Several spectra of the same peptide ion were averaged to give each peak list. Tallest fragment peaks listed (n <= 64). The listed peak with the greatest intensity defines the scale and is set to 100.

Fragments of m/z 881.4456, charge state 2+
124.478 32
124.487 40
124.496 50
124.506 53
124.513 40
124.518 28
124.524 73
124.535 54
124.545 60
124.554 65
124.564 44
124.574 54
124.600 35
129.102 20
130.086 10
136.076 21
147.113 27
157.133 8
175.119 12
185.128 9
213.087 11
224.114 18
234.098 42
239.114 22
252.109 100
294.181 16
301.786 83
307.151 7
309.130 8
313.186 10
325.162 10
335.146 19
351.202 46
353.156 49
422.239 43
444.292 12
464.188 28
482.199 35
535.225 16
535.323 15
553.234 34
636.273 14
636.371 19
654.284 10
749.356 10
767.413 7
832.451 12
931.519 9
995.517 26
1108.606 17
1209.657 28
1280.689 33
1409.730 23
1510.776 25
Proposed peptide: GGHTEATIDLMTLAGFK
Confidence: firm, 99%
Elemental formula: C77H124N20O25S | Monoisotopic mass: 1760.8767 Da | Explained intensity: 47% | Bond coverage: 12 of 16 | From protein: 3,4-dihydroxy-2-butanone 4-phosphate synthase (ribB, P0A7J0) | Organism: Escherichia coli | Stretches of unproven order: G1-H3, I8-L10
Peak identities: 252.109 [b3] | 353.156 [b4] | 351.202 [y3] | 422.239 [y4] | 234.098 [b3-H2O] | 482.199 [b5] | 553.234 [b6] | 1280.689 [y12] | 464.188 [b5-H2O] | 1209.657 [y11] | 147.113 [y1] | 1510.776 [y14] | 1409.730 [y13] | 239.114 [int. HT] | 129.102 [y1-H2O] | 636.371 [y6] | 335.146 [b4-H2O] | 224.114 [a3] | 1108.606 [y10] | 294.181 [y2] | 535.225 [b6-H2O] | 535.323 [y5] | 636.273 [b7-H2O] | 130.086 [y1-NH3] | 325.162 [a4] | 654.284 [b7] | 749.356 [b8-H2O] | 185.128 [int. LA] | 157.133 [int. LA-CO] | 767.413 [y7]

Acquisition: The sample comes from Escherichia coli. The spectra were recorded with HCD fragmentation.